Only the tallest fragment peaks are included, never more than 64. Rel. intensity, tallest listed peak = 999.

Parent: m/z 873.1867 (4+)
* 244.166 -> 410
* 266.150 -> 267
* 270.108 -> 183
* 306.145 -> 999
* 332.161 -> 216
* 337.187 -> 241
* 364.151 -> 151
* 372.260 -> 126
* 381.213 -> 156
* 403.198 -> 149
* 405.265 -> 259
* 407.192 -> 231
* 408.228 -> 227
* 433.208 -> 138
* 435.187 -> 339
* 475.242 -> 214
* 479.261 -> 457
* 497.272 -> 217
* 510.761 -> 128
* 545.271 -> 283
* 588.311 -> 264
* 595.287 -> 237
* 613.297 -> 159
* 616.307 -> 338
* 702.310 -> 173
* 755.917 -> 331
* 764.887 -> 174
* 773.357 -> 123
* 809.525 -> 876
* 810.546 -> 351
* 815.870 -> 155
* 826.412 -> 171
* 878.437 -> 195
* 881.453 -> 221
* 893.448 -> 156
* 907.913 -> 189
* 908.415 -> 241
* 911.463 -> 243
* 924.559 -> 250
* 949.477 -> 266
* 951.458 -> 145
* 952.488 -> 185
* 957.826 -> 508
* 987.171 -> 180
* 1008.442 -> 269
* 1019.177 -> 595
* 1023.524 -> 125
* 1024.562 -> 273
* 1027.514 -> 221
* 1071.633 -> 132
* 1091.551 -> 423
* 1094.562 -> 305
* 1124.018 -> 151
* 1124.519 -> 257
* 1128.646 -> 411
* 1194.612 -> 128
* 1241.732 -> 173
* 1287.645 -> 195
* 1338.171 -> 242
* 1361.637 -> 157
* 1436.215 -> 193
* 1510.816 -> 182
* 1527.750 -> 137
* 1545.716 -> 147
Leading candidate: AYAEPSPVTGEGGLRDEYSPGDLGFDPLNLKPK
ID confidence: 0.90
Mods: none
Monoisotopic mass: 3488.7100 Da
Mass error: +2.2 ppm
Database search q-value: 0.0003
Organism: Ectocarpus siliculosus
Stretches of unproven order: A1-A3, P5-S6, P7-V8, G10-E11, G12-S19, P20-D22, G24-F25, P27-L30, P32-K33
Explained peaks: y2 (244.166), int(PGD) (270.108), b3 (306.145), int(YAE) (364.151), y3 (372.260), int(PSPV) (381.213), y7^2 (405.265), a4 (407.192), int(DLGF) (433.208), b4 (435.187), y14^2 (755.917), y7 (809.525), y8 (924.559), y27^3 (957.826), y29^3 (1019.177), y10 (1128.646), y22^2 (1194.612), y11 (1241.732), y24^2 (1287.645), y25^2 (1338.171), y14 (1510.816)

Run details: The sample originates from Ectocarpus siliculosus. Sample conditions: strain: Ec32; material: histones from isolated nuclei; extract: acid-extracted histones, SDS-PAGE gel band, protease digest. Proteolysis: trypsin. Fragmentation by HCD; spectra measured on Q Exactive HF-X.